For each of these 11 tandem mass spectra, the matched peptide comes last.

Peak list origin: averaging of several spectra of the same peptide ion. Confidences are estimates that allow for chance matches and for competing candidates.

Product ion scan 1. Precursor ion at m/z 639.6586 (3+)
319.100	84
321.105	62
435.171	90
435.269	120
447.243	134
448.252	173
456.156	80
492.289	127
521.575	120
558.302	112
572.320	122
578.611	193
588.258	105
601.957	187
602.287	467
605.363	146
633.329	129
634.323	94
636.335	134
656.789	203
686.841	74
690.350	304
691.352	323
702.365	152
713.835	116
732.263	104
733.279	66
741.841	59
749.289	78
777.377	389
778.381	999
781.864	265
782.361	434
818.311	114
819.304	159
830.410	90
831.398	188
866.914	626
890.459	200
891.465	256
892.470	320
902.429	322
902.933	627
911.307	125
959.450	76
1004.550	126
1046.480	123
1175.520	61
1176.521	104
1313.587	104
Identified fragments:
- y15^2+i, 902.933
- y14^2, 866.914
- y12^2+i, 782.361
- y15^2, 902.429
- y12^2, 781.864
- y10^2, 656.789
- y13^2, 831.398
- y15^3, 601.957
- b6, 605.363
- b5, 492.289
- y8, 1046.480
- y4, 572.320
- y3, 435.269
- y9^2, 588.258
- y6, 830.410
- y7, 959.450
- y9, 1175.520
- b13^2, 741.841
Top hit: IAAVHLHESEEEHIFR
Probability correct: 99%
Modifications: none
Order taken from the database: I14-R16

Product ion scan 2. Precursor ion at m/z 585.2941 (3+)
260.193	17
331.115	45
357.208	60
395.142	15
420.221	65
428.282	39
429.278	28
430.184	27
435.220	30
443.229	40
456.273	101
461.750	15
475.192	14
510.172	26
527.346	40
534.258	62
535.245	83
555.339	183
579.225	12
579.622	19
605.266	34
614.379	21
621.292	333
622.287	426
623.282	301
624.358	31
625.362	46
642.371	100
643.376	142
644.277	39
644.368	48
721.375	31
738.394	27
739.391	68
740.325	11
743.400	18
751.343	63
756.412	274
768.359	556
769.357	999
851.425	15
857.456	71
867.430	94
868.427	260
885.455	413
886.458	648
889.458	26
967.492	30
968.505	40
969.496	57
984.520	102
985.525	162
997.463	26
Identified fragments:
- y6, 769.357
- b8, 886.458
- y5, 622.287
- y5+i, 623.282
- y7, 868.427
- b5, 555.339
- b9, 985.525
- b4, 456.273
- b6, 642.371
- y4, 535.245
- b7-H2O, 739.391
- y3, 420.221
- y6-H2O, 751.343
- b3, 357.208
- b6-NH3, 625.362
- b9-NH3, 968.505
- a5, 527.346
- a4, 428.282
- y5-NH3, 605.266
- b6-H2O, 624.358
- b9-H2O, 967.492
- b8-NH3^2, 435.220
- y8, 997.463
- a6, 614.379
- parent-NH3^3, 579.622
- y2, 260.193
Top hit: KLDVVSN[+0.9840]EVFSN[+0.9840]C[+57.0215]LK
Probability correct: 99%
Modifications: deamidation on N7, deamidation on N12 and carbamidomethylation on C13
Order taken from the database: K1-D3, L14-K15

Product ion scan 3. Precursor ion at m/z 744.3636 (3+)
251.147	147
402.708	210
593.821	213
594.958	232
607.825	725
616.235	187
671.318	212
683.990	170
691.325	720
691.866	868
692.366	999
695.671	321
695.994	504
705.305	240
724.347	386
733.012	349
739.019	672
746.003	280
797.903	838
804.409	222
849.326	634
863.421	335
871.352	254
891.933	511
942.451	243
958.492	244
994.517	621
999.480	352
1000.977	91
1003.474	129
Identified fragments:
- b13^2+i, 692.366
- b13^2, 691.866
- b15^2, 797.903
- b11^2, 607.825
- y8, 849.326
- b17^2, 891.933
- b19^2, 999.480
- b16^2, 863.421
- b18^2, 942.451
- internal PDMGTN, 616.235
- b2, 251.147
Top hit: IHDLIGIHTDVPAPDMGTNSQ
Probability correct: 90%
Modifications: none
Protein: Glutamate dehydrogenase (GDH1, Q43260)
Species: Zea mays
Order taken from the database: I1-H2, D3-V11, P12-A13, P14-D15, S20-Q21

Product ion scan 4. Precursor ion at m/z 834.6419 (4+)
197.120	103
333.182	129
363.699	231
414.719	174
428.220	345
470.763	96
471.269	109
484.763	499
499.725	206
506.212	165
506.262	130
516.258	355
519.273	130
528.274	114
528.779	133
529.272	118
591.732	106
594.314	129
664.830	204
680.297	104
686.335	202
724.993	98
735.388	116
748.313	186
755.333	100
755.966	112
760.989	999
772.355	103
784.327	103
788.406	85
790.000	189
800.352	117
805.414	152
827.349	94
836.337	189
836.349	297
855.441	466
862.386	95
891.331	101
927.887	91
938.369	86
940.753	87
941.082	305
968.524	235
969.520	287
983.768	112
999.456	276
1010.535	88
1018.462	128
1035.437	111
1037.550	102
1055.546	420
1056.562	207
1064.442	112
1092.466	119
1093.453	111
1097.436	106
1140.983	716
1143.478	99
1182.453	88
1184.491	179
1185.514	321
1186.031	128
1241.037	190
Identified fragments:
- y21^3, 760.989
- y21^2, 1140.983
- b8^2, 484.763
- b7, 855.441
- b9, 1055.546
- b4, 516.258
- b7^2, 428.220
- b8+i, 969.520
- b8, 968.524
- b6^2, 363.699
- b9+i, 1056.562
- y9^2, 499.725
- y23^2, 1241.037
- y22^3, 790.000
- y22^2, 1184.491
- b9^2+i, 528.779
- b9-H2O^2, 519.273
- y20^2, 1092.466
- b9^2+2i, 529.272
- y7, 800.352
- b9^2, 528.274
- y18^2, 1035.437
- b9-H2O, 1037.550
- y16^2, 927.887
- y26^3, 940.753
Top hit: HLHQPIEISPGGSQC[+57.0215]SLHEETPTDTNASHR
Probability correct: 90%
Modifications: carbamidomethylation on C15
Order taken from the database: H1-Q4, P5-I6, S13-Q14, C15-T21, P22-T23, D24-R30

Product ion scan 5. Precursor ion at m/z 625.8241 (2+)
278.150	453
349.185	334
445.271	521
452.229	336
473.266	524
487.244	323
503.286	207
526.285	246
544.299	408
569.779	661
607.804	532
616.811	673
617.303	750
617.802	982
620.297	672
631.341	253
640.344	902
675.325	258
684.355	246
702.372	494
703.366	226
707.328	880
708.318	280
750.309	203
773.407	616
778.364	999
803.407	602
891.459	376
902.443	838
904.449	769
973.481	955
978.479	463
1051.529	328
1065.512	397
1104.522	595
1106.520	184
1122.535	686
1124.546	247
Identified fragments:
- y8, 778.364
- parent-NH3^2+i, 617.802
- b11, 973.481
- y7, 707.328
- b10, 902.443
- parent-NH3^2, 617.303
- y12, 1122.535
- parent-H2O^2, 616.811
- y6, 620.297
- b9, 773.407
- b12, 1104.522
- b5, 473.266
- a5, 445.271
- b8, 702.372
- y10, 978.479
- y2, 278.150
- b6, 544.299
- y11, 1065.512
- y9, 891.459
- y3, 349.185
- b11^2, 487.244
- b7, 631.341
- b6-H2O, 526.285
- b8-H2O, 684.355
- b8+i, 703.366
Top hit: KGSSLASAAEAMK
Probability correct: 99%
Modifications: none
Order taken from the database: none

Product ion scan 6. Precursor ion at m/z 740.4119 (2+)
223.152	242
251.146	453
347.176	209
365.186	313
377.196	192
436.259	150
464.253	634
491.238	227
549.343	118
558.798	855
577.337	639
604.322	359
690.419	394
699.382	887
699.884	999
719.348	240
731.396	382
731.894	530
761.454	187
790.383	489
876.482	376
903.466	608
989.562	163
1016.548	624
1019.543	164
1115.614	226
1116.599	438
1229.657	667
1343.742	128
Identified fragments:
- y11, 1229.657
- b5, 577.337
- b4, 464.253
- y9, 1016.548
- y8, 903.466
- parent-NH3^2, 731.894
- y7, 790.383
- b2, 251.146
- b6, 690.419
- parent-H2O^2, 731.396
- b8, 876.482
- y5, 604.322
- b3, 365.186
- a2, 223.152
- y6, 719.348
- y4, 491.238
- y10, 1115.614
- b3-H2O, 347.176
- y3, 377.196
- b7, 761.454
- b9, 989.562
- a4, 436.259
- a5, 549.343
Top hit: HLNVIIADINTEK
Probability correct: 99%
Modifications: none
Order taken from the database: H1-L2, T11-K13

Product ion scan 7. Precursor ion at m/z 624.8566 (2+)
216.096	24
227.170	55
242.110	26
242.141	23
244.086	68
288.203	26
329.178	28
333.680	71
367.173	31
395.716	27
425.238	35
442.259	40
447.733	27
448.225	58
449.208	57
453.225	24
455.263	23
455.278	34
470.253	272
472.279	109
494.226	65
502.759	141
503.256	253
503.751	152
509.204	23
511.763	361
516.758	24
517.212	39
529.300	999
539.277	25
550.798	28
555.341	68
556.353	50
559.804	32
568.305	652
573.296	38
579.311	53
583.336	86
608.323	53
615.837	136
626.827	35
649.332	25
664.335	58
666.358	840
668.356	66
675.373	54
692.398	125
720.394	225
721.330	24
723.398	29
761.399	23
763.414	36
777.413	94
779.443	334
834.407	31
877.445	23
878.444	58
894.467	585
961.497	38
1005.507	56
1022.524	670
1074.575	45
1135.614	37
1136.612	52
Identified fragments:
- y5, 529.300
- y6, 666.358
- y9, 1022.524
- y10^2, 568.305
- y8, 894.467
- y9^2, 511.763
- y7, 779.443
- b4, 470.253
- y9-NH3^2, 503.256
- b6, 720.394
- y9-NH3^2+i, 503.751
- y9-H2O^2, 502.759
- parent-H2O^2, 615.837
- a6, 692.398
- y4, 472.279
- b7, 777.413
- b5, 583.336
- y6^2, 333.680
- internal QD, 244.086
- a5, 555.341
- internal QDLH, 494.226
- y9-NH3, 1005.507
- b2, 227.170
- a5+i, 556.353
- b10, 1074.575
- a4, 442.259
- b9, 961.497
- y10, 1135.614
- y8^2, 447.733
- internal GPS, 242.110
- y2, 288.203
- y6-NH3, 649.332
- b4-NH3, 453.225
- internal QD-CO, 216.096
- internal LQ, 242.141
- y8-NH3, 877.445
Top hit: ILQDLHGPSLR
Probability correct: 99%
Modifications: none
Protein: Phosphoenolpyruvate carboxylase 1 (PEP1, P04711)
Species: Zea mays
Order taken from the database: P8-S9

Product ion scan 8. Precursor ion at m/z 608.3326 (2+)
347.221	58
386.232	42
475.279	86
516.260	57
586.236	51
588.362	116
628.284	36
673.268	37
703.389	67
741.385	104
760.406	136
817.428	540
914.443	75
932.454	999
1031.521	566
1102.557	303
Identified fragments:
- y9, 932.454
- y10, 1031.521
- y8, 817.428
- y11, 1102.557
- y7, 760.406
- y5, 588.362
- y4, 475.279
- y9-H2O, 914.443
- y6, 703.389
- y3, 347.221
- y10^2, 516.260
- b7, 628.284
Top hit: IAVDGGDLQSLK
Probability correct: 99%
Modifications: none
Order taken from the database: S10-K12

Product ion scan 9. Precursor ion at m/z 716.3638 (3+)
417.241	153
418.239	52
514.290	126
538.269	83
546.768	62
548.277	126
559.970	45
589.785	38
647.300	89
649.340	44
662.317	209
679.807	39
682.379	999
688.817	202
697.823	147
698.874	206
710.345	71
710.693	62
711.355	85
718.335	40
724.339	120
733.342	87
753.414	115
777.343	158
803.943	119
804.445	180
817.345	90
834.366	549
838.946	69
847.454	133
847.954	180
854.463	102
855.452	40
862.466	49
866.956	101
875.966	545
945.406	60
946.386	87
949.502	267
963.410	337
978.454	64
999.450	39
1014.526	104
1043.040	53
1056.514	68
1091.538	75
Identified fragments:
- y6, 682.379
- b12-H2O^2, 688.817
- y3, 417.241
- b12^2, 697.823
- y4, 514.290
- b13-H2O^2, 724.339
- y7, 753.414
- y8, 854.463
- b11^2, 647.300
- b13^2, 733.342
- b4, 538.269
- b9, 1091.538
- parent-H2O^3, 710.345
- y10, 1056.514
- b8, 978.454
- y3+i, 418.239
- y8+i, 855.452
- b10^2, 589.785
Top hit: IWHTPLDDLSDTAPAPELR
Probability correct: 99%
Modifications: none
Order taken from the database: I1-T4, P5-D8, P14-A15, E17-R19

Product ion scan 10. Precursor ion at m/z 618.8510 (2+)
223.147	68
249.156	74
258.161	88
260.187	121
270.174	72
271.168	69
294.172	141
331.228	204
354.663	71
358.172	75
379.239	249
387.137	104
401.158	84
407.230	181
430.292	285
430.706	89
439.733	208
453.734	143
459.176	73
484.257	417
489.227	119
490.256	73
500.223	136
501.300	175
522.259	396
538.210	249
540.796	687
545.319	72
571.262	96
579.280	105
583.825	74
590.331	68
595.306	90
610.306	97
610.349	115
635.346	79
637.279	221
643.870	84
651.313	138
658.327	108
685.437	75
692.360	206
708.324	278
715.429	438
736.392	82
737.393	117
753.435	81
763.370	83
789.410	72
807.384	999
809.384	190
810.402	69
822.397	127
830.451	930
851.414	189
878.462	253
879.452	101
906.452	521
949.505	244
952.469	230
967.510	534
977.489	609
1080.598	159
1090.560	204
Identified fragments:
- b8, 807.384
- y8, 830.451
- y10^2, 540.796
- b10, 977.489
- y9, 967.510
- b9, 906.452
- y7, 715.429
- y9^2, 484.257
- b5, 522.259
- y4, 430.292
- a9, 878.462
- a4, 379.239
- y9-H2O, 949.505
- b7, 692.360
- y3, 331.228
- b11, 1090.560
- b4, 407.230
- y10, 1080.598
- b9^2, 453.734
- y2, 260.187
- b6, 579.280
- a9+i, 879.452
- internal DGLD, 401.158
- b3, 270.174
- y5, 545.319
- y11^2, 590.331
Top hit: GVLHDGLDVAIK
Probability correct: 99%
Modifications: none
Order taken from the database: none

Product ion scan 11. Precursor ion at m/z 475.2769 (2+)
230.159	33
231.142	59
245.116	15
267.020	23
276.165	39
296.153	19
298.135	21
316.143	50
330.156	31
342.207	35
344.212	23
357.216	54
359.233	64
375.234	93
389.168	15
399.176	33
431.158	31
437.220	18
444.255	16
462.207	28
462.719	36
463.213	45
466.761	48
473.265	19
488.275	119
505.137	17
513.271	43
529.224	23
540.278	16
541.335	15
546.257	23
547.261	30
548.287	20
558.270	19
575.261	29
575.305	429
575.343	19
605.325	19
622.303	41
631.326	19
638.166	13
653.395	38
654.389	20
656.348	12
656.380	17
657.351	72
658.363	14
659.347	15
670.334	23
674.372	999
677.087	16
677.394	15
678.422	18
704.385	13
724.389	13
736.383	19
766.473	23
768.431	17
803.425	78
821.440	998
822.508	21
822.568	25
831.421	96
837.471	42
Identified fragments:
- y6, 674.372
- y7, 821.440
- y5, 575.305
- y4, 488.275
- b3, 375.234
- y7-H2O, 803.425
- y6-NH3, 657.351
- y3, 359.233
- internal VSE, 316.143
- internal FVSE, 463.213
- b2, 276.165
- y3-NH3, 342.207
- internal SEL, 330.156
- internal VSE-H2O, 298.135
- b5^2, 296.153
- b4-H2O, 444.255
- y6-NH3+i, 658.363
- b6, 704.385
Top hit: KFVSELAR
Probability correct: 99%
Modifications: none
Order taken from the database: A7-R8

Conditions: The sample was sourced from Zea mays. Fragmentation mode: CID.